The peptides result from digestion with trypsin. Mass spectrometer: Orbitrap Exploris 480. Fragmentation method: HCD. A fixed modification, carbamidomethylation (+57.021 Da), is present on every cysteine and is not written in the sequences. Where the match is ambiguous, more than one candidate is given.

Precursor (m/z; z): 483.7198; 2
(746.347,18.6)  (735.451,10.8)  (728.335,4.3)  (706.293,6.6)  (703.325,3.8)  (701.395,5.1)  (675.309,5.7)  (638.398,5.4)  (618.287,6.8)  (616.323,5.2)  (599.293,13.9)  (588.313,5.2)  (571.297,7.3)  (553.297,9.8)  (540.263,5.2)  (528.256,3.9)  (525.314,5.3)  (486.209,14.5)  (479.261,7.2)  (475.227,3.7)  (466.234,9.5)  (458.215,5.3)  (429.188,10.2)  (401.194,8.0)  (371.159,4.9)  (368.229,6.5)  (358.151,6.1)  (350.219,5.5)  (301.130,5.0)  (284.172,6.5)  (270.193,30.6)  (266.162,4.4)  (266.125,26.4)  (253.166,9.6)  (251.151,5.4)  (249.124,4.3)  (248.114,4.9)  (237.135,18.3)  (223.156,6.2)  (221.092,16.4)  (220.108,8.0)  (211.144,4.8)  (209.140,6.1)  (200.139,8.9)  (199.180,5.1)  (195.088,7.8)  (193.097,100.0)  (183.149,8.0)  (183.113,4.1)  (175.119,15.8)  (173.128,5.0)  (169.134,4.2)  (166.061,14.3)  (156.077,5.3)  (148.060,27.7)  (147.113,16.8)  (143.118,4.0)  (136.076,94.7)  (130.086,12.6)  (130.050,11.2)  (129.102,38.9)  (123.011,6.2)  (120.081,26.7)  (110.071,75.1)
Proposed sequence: GYAGHYGLE
Probability correct: 99%
Modified residues: none; Monoisotopic mass: 965.4243 Da; Mass error: +0.8 ppm; Cleavage: one end was not made by the enzyme; Order not fixed by the main ion series: G1-Y2, Y6-G7
Explained peaks: H immonium = 110.07 | y1-H2O+ = 130.05 | Y immonium = 136.08 | y1+ = 148.06 | a2+ = 193.10 | internal-GH = 195.09 | b2+ = 221.09 | internal-AGH = 266.13 | internal-HY = 301.13 | internal-GHY = 358.15 | internal-YAGH = 429.19 | a5+ = 458.22 | b5+ = 486.21 | y5+ = 618.29 | y6+ = 675.31 | b7+ = 706.29 | y7-H2O+ = 728.34 | y7+ = 746.35